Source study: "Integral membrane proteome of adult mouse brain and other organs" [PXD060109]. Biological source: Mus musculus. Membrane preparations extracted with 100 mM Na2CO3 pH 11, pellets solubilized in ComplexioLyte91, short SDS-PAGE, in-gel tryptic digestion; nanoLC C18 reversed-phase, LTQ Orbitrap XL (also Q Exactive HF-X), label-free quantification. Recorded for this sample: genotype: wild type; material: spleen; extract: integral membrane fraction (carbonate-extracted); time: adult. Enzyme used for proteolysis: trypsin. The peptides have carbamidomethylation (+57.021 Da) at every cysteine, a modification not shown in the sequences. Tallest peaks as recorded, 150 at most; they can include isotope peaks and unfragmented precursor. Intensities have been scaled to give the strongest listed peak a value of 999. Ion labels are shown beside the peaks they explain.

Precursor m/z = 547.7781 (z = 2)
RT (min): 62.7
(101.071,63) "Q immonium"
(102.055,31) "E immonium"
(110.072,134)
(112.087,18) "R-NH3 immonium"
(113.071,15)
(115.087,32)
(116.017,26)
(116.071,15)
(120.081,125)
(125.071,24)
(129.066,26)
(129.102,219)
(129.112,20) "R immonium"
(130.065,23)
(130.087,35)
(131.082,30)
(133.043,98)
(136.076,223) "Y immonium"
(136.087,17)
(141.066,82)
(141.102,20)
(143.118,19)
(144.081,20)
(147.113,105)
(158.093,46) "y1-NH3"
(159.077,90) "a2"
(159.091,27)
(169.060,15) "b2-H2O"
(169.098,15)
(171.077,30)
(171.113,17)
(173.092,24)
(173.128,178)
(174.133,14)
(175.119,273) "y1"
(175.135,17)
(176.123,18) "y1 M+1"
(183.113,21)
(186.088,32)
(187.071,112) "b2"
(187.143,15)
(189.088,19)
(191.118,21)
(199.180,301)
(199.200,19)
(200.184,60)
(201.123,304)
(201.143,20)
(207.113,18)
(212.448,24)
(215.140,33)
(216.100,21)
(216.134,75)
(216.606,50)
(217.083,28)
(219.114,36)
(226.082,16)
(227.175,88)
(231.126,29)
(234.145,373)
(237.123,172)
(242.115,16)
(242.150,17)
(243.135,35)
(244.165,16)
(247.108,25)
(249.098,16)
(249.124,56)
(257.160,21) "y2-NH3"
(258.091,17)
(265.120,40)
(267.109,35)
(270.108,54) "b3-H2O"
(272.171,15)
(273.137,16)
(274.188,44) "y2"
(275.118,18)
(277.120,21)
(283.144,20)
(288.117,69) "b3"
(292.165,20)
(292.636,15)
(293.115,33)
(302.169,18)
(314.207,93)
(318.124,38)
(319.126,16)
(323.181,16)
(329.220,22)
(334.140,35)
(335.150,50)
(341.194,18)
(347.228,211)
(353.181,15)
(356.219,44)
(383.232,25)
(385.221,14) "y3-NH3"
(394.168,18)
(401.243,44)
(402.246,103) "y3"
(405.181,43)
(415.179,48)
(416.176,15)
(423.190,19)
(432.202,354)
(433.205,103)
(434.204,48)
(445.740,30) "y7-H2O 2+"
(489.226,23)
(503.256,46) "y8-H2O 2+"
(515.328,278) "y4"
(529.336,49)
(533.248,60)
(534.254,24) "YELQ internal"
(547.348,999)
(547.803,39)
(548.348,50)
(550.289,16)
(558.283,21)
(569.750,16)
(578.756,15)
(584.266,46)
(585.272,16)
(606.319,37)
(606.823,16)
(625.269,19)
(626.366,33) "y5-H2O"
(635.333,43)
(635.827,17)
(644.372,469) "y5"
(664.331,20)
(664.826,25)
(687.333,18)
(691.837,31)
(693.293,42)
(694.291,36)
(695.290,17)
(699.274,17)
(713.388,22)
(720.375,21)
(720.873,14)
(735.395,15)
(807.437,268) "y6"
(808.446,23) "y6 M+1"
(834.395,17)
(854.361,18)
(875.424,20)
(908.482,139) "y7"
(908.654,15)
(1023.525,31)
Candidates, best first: {"ADTYELQVR": "high"}
Mods: none
Formula: C47H75N13O17
Share of listed intensity explained: 27%
Bonds covered: 7 of 8
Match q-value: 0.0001
Source protein: Dolichyl-diphosphooligosaccharide--protein glycosyltransferase subunit MAGT1 (Magt1, Q9CQY5)
Observed mass: 1093.542 Da
Stretches of unproven order: A1-D2